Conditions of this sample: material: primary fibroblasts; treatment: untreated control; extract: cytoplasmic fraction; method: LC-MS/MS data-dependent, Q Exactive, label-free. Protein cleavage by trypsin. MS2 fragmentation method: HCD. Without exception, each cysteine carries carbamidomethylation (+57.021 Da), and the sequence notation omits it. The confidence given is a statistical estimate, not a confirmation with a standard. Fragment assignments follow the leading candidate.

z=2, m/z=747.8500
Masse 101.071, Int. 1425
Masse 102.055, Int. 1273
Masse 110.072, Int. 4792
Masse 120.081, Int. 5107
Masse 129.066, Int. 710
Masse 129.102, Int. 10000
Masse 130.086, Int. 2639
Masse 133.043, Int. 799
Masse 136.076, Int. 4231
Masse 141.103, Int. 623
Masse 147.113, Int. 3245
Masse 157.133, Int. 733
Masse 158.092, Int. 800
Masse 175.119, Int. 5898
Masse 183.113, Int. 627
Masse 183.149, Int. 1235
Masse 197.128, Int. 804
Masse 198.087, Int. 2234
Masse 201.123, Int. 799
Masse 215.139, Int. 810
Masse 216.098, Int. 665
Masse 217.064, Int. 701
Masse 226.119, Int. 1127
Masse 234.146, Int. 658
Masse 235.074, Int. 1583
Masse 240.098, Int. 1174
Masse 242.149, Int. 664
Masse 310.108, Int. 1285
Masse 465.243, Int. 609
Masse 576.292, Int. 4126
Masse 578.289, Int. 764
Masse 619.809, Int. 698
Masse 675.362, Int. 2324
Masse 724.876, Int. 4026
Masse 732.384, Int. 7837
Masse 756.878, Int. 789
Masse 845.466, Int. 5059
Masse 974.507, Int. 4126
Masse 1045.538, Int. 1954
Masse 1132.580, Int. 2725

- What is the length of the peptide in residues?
  The peptide is 15 residues long.

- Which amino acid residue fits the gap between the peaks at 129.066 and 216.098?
  The peaks are 87.032 apart, matching serine (S) with residue mass 87.032.

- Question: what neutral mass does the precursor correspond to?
  From (m/z − 1.00728) × 2 we get 1493.685 Da.

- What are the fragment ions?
  175.119 y1+, 576.292 y5+, 675.362 y6+, 732.384 y7+, 845.466 y8+, 974.507 y9+, 1045.538 y10+, 1132.580 y11+, 129.066 b2+, 216.098 b3+, 158.092 y1-NH3+, 198.087 b3-H2O+, 101.071 a2+, 217.064 int. SM[+15.9949]-H2O, 235.074 int. SM[+15.9949], 102.055 E immonium, 133.043 C(cam) immonium

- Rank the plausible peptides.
  AGSM[+15.9949]SAELGVGCALR
Conf.: strong, 90%